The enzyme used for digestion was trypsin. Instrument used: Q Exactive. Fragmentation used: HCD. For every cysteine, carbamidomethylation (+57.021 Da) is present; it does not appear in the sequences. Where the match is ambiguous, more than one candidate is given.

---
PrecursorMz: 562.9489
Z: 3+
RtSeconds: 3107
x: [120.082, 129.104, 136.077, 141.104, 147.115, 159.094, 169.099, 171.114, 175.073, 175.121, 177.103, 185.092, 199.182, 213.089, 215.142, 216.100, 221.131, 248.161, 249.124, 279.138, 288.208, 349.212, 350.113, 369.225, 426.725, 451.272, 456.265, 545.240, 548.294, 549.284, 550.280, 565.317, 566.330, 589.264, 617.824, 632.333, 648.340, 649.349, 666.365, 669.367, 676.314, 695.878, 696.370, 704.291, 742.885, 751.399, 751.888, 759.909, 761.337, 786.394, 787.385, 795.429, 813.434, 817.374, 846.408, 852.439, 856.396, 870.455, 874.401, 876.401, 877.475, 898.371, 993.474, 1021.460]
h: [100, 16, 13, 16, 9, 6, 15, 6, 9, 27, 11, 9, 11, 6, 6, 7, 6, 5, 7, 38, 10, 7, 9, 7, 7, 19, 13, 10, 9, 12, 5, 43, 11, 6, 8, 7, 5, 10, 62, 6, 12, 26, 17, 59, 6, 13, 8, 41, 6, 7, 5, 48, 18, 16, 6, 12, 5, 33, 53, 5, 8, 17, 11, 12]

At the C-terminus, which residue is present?
Arginine, i.e. R.

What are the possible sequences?
DSDRTELGFTNYIR, probability 0.99

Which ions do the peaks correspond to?
| m/z | ion |
|---|---|
| 120.082 | imm(F) |
| 666.365 | y(5)+ |
| 704.291 | b(6)+ |
| 874.401 | b(8)+ |
| 795.429 | y(6)-H2O+ |
| 565.317 | y(4)+ |
| 870.455 | y(7)+ |
| 175.121 | y(1)+ |
| 451.272 | y(3)+ |
| 813.434 | y(6)+ |
| 817.374 | b(7)+ |
| 136.077 | imm(Y) |
| 852.439 | y(7)-H2O+ |
| 1021.460 | b(9)+ |
| 993.474 | a(9)+ |
| 288.208 | y(2)+ |
| 548.294 | y(4)-NH3+ |
| 175.073 | a(2)+ |
| 216.100 | int TN |
| 786.394 | y(13)++ |
| 249.124 | int FT |
| 426.725 | y(7)-H2O++ |
| 742.885 | y(12)++ |
| 221.131 | int FT-CO |
| 846.408 | a(8)+ |
| 171.114 | int LG |
| 856.396 | b(8)-H2O+ |

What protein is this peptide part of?
Protein disulfide-isomerase A5 (PDIA5, Q14554), residues 489 to 502.

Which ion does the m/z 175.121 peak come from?
The identity of the m/z 175.121 peak is y(1)+: the last residue (R), charge 1+.

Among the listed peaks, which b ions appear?
b6, b7, b8 and b9.

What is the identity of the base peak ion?
The signal at m/z 120.082 is annotated imm(F): the immonium ion of phenylalanine.